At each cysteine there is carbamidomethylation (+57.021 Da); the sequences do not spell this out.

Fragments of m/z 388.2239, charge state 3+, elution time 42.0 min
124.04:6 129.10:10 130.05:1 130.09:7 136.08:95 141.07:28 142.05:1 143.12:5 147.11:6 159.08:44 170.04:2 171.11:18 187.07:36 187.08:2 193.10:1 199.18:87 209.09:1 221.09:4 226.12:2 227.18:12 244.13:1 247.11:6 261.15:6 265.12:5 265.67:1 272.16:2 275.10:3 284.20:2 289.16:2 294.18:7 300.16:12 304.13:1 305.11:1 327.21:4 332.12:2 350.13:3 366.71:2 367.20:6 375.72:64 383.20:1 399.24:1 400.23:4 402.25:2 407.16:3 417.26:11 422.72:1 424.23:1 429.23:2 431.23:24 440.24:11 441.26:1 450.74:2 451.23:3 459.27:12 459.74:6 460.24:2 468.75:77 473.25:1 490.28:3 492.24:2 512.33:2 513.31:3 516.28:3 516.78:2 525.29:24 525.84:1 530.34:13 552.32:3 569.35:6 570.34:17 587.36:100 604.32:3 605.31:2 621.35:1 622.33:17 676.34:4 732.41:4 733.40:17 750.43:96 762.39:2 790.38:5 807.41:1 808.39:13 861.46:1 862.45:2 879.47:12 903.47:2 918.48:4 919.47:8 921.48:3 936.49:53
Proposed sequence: IIGEYGLRNK
Estimated probability: 95%
Alternative assignments: LIGEYGLRNK 5%
Chemical formula: C52H87N15O15
Calculated mass: 1161.6506 Da
Precursor error: -0.6 ppm
Bond coverage: 9 of 9
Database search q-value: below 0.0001
Measured neutral mass: 1161.650 Da
Ions assigned for the leading candidate: {"y(1)": 147.11, "y(2)": 261.15, "y(3)": 417.26, "y(4)": 530.34, "y(4)^2": 265.67, "y(5)": 587.36, "y(5)^2": 294.18, "y(6)": 750.43, "y(6)^2": 375.72, "y(7)": 879.47, "y(7)^2": 440.24, "y(8)": 936.49, "y(8)^2": 468.75, "y(9)^2": 525.29, "b(2)": 227.18, "b(3)": 284.20, "y(1)-H2O": 129.10, "y(1)-NH3": 130.09, "y(2)-NH3": 244.13, "y(3)-H2O": 399.24, "y(3)-NH3": 400.23, "y(4)-H2O": 512.33, "y(4)-NH3": 513.31, "y(5)-NH3": 570.34, "y(6)-NH3": 733.40, "y(6)-NH3^2": 367.20, "y(7)-H2O": 861.46, "y(7)-NH3": 862.45, "y(7)-H2O^2": 431.23, "y(8)-H2O": 918.48, "y(8)-NH3": 919.47, "y(8)-H2O^2": 459.74, "y(8)-NH3^2": 460.24, "y(9)-H2O^2": 516.28, "y(9)-NH3^2": 516.78, "a(2)": 199.18, "int. IG-CO": 143.12, "int. GE-CO": 159.08, "int. IG": 171.11, "int. GE": 187.07, "int. YG-CO": 193.10, "int. YG": 221.09, "int. IGE": 300.16, "int. GLR": 327.21, "int. GEY-H2O": 332.12, "int. GEY": 350.13, "int. GEYG": 407.16, "int. GLRN": 441.26, "int. YGLR": 490.28, "imm Y": 136.08}

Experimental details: This sample is of Trichoplusia ni origin. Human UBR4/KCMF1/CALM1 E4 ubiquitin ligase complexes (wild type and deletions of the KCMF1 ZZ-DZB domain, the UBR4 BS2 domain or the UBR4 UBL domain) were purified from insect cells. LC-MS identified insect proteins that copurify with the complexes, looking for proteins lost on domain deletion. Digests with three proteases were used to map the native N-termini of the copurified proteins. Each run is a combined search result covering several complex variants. The sample: strain: High Five cells; material: purified recombinant human UBR4/KCMF1/CALM1 complex with copurified insect proteins; extract: HisTrap affinity and size-exclusion purification. Digestion: trypsin. Instrument and fragmentation method: Orbitrap Exploris 480, HCD.